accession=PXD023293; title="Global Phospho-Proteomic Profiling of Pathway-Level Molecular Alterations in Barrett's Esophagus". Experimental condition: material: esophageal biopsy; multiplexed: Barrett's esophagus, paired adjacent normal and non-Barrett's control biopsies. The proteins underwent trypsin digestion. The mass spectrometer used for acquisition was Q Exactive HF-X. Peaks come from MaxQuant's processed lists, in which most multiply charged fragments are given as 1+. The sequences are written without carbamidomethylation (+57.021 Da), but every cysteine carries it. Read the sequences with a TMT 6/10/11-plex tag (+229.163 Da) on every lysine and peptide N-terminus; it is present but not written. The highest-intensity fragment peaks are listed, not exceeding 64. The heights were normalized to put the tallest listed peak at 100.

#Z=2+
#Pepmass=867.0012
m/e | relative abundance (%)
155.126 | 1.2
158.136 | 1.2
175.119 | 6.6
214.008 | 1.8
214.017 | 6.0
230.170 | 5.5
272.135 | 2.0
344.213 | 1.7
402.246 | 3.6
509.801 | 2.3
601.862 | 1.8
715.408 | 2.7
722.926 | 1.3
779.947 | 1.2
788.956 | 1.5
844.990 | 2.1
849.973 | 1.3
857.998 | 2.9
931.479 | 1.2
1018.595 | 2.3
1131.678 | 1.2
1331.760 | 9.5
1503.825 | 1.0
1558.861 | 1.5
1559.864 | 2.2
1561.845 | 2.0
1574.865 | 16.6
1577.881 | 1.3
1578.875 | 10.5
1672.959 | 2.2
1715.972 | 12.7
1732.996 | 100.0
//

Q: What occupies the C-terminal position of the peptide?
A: Arginine, R.

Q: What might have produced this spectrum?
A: NTKSEIAELNR
Conf.: confident, 99%

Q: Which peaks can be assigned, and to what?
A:
y1: 175.12
whole tag: 230.17
y2-17: 272.14
b1: 344.21
y3: 402.25
b5^2: 509.80
b7^2: 601.86
y6: 715.41
b9^2: 722.93
b10^2: 779.95
p-18^2: 858.00
y8: 931.48
b5: 1018.60
b6: 1131.68
b8: 1331.76
p: 1733.00

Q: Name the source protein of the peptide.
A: Keratin, type II cytoskeletal 4 (KRT4, P19013), residues 350 to 360.

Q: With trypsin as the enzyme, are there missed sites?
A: Cleavage did not occur after K3; the total is 1.